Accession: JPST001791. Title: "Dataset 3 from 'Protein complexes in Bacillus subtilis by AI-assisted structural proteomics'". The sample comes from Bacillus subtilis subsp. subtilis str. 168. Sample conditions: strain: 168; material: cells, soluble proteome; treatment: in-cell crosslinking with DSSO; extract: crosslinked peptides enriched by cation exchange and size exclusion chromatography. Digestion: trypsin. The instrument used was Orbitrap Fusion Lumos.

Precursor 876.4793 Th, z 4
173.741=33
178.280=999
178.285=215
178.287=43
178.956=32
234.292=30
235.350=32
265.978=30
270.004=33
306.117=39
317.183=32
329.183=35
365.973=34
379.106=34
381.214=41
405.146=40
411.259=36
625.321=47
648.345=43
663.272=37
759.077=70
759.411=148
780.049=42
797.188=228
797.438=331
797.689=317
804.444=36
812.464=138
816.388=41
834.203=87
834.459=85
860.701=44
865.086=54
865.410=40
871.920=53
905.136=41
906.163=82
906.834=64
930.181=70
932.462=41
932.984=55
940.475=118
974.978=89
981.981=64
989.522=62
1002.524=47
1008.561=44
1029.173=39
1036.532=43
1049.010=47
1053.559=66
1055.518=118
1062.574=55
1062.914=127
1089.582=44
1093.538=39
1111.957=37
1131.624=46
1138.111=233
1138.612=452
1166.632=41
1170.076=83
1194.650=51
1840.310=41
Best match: IGFPTSLASQLLPTVISAFKEEYPHVEFLLR (very likely)
Chemical formula: C166H256N38O45
Error: -0.9 ppm
Matched intensity: 40%
Source protein: Transcriptional dual regulator GltC (gltC, P20668)
Organism: Bacillus subtilis
Measured neutral mass: 3501.888 Da
Peak identities: 759.077: y19^3, 759.411: y19^3 13C, 797.188: y28^4, 797.438: y28^4 13C, 797.689: y28^4 13C2, 834.459: y21^3, 906.163: y23^3, 932.984: y15^2, 989.522: y16^2, 1002.524: b10, 1062.574: y28^3, 1062.914: y28^3 13C, 1089.582: y18^2, 1138.111: y19^2, 1138.612: y19^2 13C, 1194.650: y20^2